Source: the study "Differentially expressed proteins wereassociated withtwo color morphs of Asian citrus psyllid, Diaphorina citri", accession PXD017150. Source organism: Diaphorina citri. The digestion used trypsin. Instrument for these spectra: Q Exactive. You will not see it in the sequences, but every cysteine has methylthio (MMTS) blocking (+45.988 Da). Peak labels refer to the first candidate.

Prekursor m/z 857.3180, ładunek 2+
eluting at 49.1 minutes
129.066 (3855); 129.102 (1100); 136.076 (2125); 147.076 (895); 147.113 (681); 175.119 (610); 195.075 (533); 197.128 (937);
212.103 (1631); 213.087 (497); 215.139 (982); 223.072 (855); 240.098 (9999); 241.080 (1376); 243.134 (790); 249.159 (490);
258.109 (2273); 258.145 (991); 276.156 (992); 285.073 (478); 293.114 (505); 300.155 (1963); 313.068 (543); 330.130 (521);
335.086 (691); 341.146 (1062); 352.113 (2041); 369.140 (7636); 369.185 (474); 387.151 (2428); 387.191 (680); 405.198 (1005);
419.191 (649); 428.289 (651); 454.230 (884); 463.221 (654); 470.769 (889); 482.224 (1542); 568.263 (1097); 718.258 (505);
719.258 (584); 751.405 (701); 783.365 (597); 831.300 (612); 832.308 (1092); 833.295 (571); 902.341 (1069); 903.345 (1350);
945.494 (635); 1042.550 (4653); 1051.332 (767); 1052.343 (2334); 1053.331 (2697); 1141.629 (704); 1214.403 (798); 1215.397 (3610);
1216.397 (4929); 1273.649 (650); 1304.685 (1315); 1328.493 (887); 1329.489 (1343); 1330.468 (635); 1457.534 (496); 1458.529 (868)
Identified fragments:
147.113 → y1
276.156 → y2
405.198 → y3
568.263 → y4
831.300 → y6
902.341 → y7
1051.332 → y8
1214.403 → y9
258.109 → b2
387.151 → b3
129.102 → y1-H2O
258.145 → y2-H2O
387.191 → y3-H2O
240.098 → b2-H2O
241.080 → b2-NH3
369.140 → b3-H2O
482.224 → b4-H2O
335.086 → internal CAN
136.076 → immonium Y
Top candidate: EQEIYCANCYEEK
Match confidence: secure, 99%
Mods: only the fixed ones
Elemental formula: C70H104N16O26S4
Precursor mass error: +1.4 ppm
Explained intensity: 41%
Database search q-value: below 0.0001
Protein: Four and a half LIM domains protein 2 isoform X1 (LOC103523348, A0A1S3DUC8)
Protein positions: 210-222
Species: Diaphorina citri
Residues whose order the peaks leave open: E1-Q2, N8-C9